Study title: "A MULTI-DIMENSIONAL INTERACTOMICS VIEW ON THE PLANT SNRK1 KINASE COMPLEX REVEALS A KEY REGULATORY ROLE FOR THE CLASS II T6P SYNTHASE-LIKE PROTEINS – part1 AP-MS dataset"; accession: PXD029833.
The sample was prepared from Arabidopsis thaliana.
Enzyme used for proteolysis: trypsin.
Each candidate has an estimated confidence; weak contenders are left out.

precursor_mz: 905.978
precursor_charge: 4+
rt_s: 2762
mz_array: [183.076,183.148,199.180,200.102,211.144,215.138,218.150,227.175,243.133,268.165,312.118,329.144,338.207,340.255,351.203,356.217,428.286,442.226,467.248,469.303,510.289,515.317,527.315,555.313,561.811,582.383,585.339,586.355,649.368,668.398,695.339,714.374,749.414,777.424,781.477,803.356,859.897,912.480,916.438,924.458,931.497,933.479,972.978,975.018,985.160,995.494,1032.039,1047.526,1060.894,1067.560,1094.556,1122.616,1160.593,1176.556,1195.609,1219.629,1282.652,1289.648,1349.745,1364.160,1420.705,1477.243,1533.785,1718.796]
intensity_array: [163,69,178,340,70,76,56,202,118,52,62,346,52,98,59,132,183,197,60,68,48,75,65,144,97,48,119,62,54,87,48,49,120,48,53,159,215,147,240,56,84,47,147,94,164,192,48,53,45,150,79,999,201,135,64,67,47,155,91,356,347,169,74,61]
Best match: AQELLLILDEYWANHPDLHNIPIYYASPLAK, probability 99%
Modifications: none; Calculated monoisotopic mass: 3619.8715 Da; Explained intensity: 72%; Cleavages seen: 19 of 30; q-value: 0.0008
Annotation: 1122.616: y10, 1364.160: y23++, 1420.705: y24++, 329.144: b3, 200.102: b2, 227.175: internal LL, 1160.593: y20++, 442.226: b4, 428.286: y4, 199.180: internal LL-CO, 1477.243: y25++, 985.160: y25+++, 183.076: b2-NH3, 1289.648: b22-H2O++, 1067.560: y19++, 912.480: y8, 555.313: b5, 356.217: internal ELL, 749.414: y7, 243.133: internal EL, 561.811: y10++, 975.018: y17++, 1349.745: y12, 668.398: b6, 215.138: internal EL-CO, 515.317: y5, 1533.785: y26++, 211.144: internal IP, 183.148: internal IP-CO, 469.303: internal ELLL, 527.315: a5, 312.118: b3-NH3, 586.355: y6, 218.150: y2, 781.477: b7, 338.207: internal ELL-H2O, 1032.039: y18++, 695.339: internal PIYYAS